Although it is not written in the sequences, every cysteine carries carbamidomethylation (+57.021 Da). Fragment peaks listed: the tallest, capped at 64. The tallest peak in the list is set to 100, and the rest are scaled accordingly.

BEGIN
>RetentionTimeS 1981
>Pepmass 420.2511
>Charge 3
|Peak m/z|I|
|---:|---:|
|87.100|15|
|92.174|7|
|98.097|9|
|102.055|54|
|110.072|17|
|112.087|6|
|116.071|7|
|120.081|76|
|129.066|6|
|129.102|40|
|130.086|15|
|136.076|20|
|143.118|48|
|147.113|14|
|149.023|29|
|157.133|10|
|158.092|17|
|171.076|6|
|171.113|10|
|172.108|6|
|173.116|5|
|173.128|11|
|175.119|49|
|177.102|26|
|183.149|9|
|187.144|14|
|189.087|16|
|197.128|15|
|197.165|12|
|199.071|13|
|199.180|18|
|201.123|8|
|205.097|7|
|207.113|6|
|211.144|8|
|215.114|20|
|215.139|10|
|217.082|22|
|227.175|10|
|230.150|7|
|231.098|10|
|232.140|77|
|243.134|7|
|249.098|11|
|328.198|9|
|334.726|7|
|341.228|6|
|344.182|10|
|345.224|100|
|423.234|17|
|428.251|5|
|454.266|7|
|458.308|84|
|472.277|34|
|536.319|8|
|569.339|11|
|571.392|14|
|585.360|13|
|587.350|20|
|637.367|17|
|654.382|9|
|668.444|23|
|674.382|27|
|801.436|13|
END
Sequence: KTELLSELIGR (very high)
Modified residues: none | Calculated mass: 1257.7293 Da | Bond coverage: 8 of 10 | From protein: Helicase (DEAD/DEAH box helicase) (VSAL_I1312, B6EKB3) | Residues: 231-241 | Species: Aliivibrio salmonicida | Measured neutral mass: 1257.731 Da | Order not fixed by the main ion series: K1-T2, E3-L4
Labelled peaks: 175.119 (y1), 232.140 (y2), 345.224 (y3), 173.116 (y3 2+), 458.308 (y4), 587.350 (y5), 674.382 (y6), 230.150 (b2), 472.277 (b4), 585.360 (b5), 801.436 (b7), 158.092 (y1-NH3), 215.114 (y2-NH3), 328.198 (y3-NH3), 569.339 (y5-H2O), 454.266 (b4-H2O), 654.382 (b6-H2O), 143.118 (int IG-CO), 171.113 (int IG), 173.128 (int LS-CO), 189.087 (int SE-CO), 199.071 (int SE-H2O), 199.180 (int LL-CO), 201.123 (int LS), 215.139 (int EL-CO), 217.082 (int SE), 227.175 (int LL), 231.098 (int TE), 243.134 (int EL), 344.182 (int TEL), 102.055 (imm E), 112.087 (imm R-NH3)

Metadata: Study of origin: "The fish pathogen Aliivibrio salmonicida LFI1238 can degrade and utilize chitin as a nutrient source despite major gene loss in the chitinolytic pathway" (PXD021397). Organism: Aliivibrio salmonicida LFI1238. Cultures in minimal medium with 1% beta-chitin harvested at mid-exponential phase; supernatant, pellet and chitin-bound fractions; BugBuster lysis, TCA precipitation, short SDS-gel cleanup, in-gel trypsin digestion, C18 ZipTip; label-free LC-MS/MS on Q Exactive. Sample details: strain: LFI1238; medium: minimal medium with 1% beta-chitin as sole carbon source; time: mid-exponential phase. The protease used was trypsin. For these measurements the instrument was Q Exactive and fragmentation was done by HCD.